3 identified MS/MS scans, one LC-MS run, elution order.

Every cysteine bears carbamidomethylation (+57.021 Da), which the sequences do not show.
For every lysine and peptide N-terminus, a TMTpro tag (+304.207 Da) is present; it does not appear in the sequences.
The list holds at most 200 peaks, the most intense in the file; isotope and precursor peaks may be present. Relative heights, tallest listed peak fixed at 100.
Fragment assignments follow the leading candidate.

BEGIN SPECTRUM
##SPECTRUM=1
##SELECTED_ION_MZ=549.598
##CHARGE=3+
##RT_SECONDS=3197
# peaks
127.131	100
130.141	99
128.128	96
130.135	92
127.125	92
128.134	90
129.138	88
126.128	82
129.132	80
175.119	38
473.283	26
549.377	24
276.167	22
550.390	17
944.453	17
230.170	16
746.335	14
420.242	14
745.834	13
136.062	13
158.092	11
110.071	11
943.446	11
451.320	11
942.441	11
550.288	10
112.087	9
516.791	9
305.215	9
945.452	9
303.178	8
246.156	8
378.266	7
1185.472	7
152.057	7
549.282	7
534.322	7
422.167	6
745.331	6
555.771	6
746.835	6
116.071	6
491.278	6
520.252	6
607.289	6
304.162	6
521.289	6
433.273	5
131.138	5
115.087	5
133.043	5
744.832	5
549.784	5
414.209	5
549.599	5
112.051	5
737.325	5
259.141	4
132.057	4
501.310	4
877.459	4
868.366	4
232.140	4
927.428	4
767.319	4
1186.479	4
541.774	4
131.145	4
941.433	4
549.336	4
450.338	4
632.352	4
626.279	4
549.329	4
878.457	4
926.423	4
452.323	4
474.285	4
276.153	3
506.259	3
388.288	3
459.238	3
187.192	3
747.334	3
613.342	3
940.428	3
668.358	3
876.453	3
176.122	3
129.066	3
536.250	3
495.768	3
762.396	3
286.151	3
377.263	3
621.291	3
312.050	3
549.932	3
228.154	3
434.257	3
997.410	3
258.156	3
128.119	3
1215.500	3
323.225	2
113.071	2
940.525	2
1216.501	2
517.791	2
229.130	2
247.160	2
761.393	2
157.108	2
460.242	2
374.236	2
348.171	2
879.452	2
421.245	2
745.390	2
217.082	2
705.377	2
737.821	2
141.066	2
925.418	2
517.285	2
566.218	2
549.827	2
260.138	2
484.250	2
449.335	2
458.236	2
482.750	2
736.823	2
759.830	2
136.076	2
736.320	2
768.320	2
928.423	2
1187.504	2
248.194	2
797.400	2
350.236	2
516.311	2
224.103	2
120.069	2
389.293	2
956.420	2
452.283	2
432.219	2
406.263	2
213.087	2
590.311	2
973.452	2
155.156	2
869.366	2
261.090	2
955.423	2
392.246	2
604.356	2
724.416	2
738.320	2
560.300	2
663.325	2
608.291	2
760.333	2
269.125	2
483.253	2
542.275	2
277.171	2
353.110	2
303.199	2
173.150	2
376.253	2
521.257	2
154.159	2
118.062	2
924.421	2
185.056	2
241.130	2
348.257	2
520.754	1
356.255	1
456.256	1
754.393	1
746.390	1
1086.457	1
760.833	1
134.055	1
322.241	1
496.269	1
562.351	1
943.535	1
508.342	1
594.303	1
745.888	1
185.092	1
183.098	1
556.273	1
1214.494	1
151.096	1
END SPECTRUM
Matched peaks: 175.119 y1 | 276.167 y2 | 536.250 y4 | 607.289 y5 | 767.319 y6 | 868.366 y7 | 997.410 y8 | 1185.472 y10 | 520.252 b6^2+ | 555.771 b7^2+ | 621.291 b8^2+ | 157.108 y1-H2O | 158.092 y1-NH3 | 258.156 y2-H2O | 259.141 y2-NH3 | 501.310 b2-NH3 | 632.352 b3-NH3 | 761.393 b4-NH3 | 112.087 R-NH3 immonium | 133.043 C(cam) immonium | 305.215 whole tag | 126.128 reporter | 127.125 reporter | 127.131 reporter | 128.128 reporter | 128.134 reporter | 129.132 reporter | 129.138 reporter | 130.135 reporter | 130.141 reporter | 131.138 reporter | 131.145 reporter | 176.122 y1 13C | 277.171 y2 13C | 520.754 b6^2+ 13C | 521.257 b6^2+ 13C2 | 556.273 b7^2+ 13C | 608.291 y5 13C | 762.396 b4-NH3 13C | 768.320 y6 13C | 869.366 y7 13C | 1186.479 y10 13C
Candidate: RGMETCAMETR via the M+1 peak
How sure: high
Lower-ranked matches: -
Theoretical neutral mass: 1644.7707 Da | Bonds covered: 9 of 10

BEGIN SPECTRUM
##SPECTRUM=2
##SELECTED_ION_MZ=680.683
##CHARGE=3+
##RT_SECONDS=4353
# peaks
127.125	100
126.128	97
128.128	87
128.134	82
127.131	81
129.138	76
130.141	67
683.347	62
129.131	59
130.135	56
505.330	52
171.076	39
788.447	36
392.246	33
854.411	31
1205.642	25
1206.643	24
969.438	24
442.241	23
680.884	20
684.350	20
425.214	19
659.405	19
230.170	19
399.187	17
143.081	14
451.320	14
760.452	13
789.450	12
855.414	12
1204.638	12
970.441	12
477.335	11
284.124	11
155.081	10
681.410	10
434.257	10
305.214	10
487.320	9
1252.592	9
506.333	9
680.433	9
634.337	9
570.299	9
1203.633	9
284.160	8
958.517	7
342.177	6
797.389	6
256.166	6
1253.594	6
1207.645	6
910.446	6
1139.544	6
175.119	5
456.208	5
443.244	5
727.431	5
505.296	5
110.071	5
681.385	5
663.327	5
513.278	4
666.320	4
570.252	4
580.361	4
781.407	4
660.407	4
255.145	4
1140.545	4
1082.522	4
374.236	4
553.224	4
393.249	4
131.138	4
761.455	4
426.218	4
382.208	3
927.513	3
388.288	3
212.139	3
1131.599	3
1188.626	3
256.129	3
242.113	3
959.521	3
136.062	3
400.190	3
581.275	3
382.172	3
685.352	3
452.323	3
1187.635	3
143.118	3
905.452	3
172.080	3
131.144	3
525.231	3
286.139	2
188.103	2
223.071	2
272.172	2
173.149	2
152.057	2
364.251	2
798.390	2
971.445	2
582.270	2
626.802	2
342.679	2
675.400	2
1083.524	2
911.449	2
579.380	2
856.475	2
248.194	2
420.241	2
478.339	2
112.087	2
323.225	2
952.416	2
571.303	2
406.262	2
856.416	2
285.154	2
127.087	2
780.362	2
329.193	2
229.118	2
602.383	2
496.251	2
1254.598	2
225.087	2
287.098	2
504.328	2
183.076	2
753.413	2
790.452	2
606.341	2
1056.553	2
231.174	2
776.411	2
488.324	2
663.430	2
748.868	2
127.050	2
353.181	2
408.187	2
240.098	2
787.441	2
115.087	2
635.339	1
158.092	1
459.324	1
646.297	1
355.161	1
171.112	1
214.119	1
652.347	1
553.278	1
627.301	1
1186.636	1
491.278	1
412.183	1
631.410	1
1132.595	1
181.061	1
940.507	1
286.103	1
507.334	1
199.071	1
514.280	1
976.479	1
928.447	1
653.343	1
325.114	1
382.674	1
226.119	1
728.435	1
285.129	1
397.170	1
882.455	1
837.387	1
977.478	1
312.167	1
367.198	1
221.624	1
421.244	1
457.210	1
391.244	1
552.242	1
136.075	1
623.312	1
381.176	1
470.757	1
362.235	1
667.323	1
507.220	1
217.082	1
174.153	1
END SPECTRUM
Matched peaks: 175.119 y1 | 272.172 y2 | 329.193 y3 | 442.241 y4 | 221.624 y4^2+ | 513.278 y5 | 570.299 y6 | 683.347 y7 | 342.177 y7^2+ | 797.389 y8 | 854.411 y9 | 969.438 y10 | 1082.522 y11 | 1139.544 y12 | 1252.592 y13 | 626.802 y13^2+ | 392.246 b1 | 505.330 b2 | 602.383 b3 | 659.405 b4 | 788.447 b5 | 958.517 b7 | 1186.636 b9 | 158.092 y1-NH3 | 255.145 y2-NH3 | 312.167 y3-NH3 | 425.214 y4-NH3 | 496.251 y5-NH3 | 553.278 y6-NH3 | 666.320 y7-NH3 | 780.362 y8-NH3 | 837.387 y9-NH3 | 952.416 y10-NH3 | 487.320 b2-H2O | 940.507 b7-H2O | 364.251 a1 | 477.335 a2 | 631.410 a4 | 760.452 a5 | 127.087 PG-CO internal | 143.081 P(+15.99)G-CO internal | 143.118 GL-CO internal | 155.081 PG internal | 171.076 P(+15.99)G internal | 171.112 GL internal | 229.118 LD internal | 242.113 P(+15.99)GA internal | 284.124 PGE internal | 284.160 P(+15.99)GL internal | 286.139 GLD internal | 287.098 DGN internal | 355.161 P(+15.99)GAP(+15.99) internal | 397.170 PGEP(+15.99) internal | 399.187 P(+15.99)GLD internal | 412.183 P(+15.99)GAP(+15.99)G internal | 456.208 P(+15.99)GLDG internal | 570.252 P(+15.99)GLDGN internal | 112.087 R-NH3 immonium | 305.214 whole tag | 126.128 reporter | 127.125 reporter | 127.131 reporter | 128.128 reporter | 128.134 reporter | 129.131 reporter | 129.138 reporter | 130.135 reporter | 130.141 reporter | 131.138 reporter | 131.144 reporter | 172.080 P(+15.99)G internal 13C | 285.129 PGE internal 13C | 342.679 y7^2+ 13C | 393.249 b1 13C | 400.190 P(+15.99)GLD internal 13C | 426.218 y4-NH3 13C | 443.244 y4 13C | 457.210 P(+15.99)GLDG internal 13C | 478.339 a2 13C | 488.324 b2-H2O 13C | 506.333 b2 13C | 507.334 b2 13C2 | 514.280 y5 13C | 571.303 y6 13C | 627.301 y13^2+ 13C | 660.407 b4 13C | 667.323 y7-NH3 13C | 684.350 y7 13C | 685.352 y7 13C2 | 761.455 a5 13C | 789.450 b5 13C | 790.452 b5 13C2 | 798.390 y8 13C | 855.414 y9 13C | 856.416 y9 13C2 | 959.521 b7 13C | 970.441 y10 13C | 971.445 y10 13C2 | 1083.524 y11 13C | 1140.545 y12 13C | 1253.594 y13 13C | 1254.598 y13 13C2
Candidate: SLPGEP(+15.99)GLDGNP(+15.99)GAP(+15.99)GPR
How sure: fairly high
Lower-ranked matches: -
Theoretical neutral mass: 2039.0244 Da | Bonds covered: 17 of 17

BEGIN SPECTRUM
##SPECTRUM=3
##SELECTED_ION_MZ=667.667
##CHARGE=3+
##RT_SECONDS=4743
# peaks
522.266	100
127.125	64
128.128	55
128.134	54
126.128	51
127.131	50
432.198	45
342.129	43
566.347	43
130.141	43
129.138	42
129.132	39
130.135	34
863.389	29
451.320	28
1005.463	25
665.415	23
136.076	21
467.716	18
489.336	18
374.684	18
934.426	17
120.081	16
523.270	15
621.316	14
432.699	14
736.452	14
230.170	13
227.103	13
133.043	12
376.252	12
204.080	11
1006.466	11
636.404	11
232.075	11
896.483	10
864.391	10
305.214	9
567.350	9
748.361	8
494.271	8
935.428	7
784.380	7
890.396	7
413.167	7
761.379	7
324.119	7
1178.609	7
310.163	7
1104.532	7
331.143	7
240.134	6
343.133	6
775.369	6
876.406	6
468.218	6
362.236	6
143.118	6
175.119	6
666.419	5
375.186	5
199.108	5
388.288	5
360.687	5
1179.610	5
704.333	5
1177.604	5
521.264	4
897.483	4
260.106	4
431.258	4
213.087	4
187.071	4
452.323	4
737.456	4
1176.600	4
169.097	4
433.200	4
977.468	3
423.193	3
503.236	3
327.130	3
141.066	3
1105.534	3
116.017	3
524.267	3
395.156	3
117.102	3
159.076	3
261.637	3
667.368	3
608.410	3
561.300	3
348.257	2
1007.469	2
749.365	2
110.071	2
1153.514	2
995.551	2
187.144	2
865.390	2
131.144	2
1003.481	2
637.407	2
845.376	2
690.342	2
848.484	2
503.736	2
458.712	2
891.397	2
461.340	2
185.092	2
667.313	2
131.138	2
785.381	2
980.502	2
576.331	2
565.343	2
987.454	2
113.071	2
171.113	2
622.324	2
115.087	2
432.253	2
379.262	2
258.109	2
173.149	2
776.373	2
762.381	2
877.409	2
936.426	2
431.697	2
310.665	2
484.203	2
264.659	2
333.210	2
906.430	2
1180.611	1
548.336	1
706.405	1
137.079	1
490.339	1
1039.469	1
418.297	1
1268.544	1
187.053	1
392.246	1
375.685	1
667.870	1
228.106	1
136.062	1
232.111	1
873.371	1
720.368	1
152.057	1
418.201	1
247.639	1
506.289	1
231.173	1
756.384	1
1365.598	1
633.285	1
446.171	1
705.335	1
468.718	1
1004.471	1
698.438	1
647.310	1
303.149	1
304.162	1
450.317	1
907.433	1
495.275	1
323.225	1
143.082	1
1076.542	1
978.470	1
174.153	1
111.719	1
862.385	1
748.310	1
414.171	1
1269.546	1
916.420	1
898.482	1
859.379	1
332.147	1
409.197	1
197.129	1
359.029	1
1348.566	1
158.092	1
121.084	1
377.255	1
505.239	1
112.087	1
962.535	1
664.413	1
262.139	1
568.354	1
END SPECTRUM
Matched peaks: 175.119 y1 | 304.162 y2 | 647.310 y5 | 704.333 y6 | 775.369 y7 | 890.396 y8 | 1003.481 y9 | 1104.532 y10 | 748.361 y13^2+ | 392.246 b1 | 506.289 b2 | 621.316 b3 | 784.380 b4 | 158.092 y1-NH3 | 873.371 y8-NH3 | 980.502 b6-H2O | 756.384 a4 | 112.087 R-NH3 immonium | 136.076 Y immonium | 305.214 whole tag | 126.128 reporter | 127.125 reporter | 127.131 reporter | 128.128 reporter | 128.134 reporter | 129.132 reporter | 129.138 reporter | 130.135 reporter | 130.141 reporter | 131.138 reporter | 131.144 reporter | 137.079 Y immonium 13C | 622.324 b3 13C | 705.335 y6 13C | 776.373 y7 13C | 785.381 b4 13C | 891.397 y8 13C | 1105.534 y10 13C
Candidate: SNDYLTLN(+0.98)AGSQQER
How sure: fairly high
Lower-ranked matches: -
Theoretical neutral mass: 1999.9772 Da | Bonds covered: 12 of 14

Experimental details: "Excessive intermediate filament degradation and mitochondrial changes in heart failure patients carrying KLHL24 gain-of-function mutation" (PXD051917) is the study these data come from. The sample originates from Homo sapiens. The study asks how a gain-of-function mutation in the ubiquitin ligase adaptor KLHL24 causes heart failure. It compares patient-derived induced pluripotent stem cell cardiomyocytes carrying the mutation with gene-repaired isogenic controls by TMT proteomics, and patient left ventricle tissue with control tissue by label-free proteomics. Digestion enzyme: trypsin. Spectra from Orbitrap Exploris 480, fragmentation method HCD.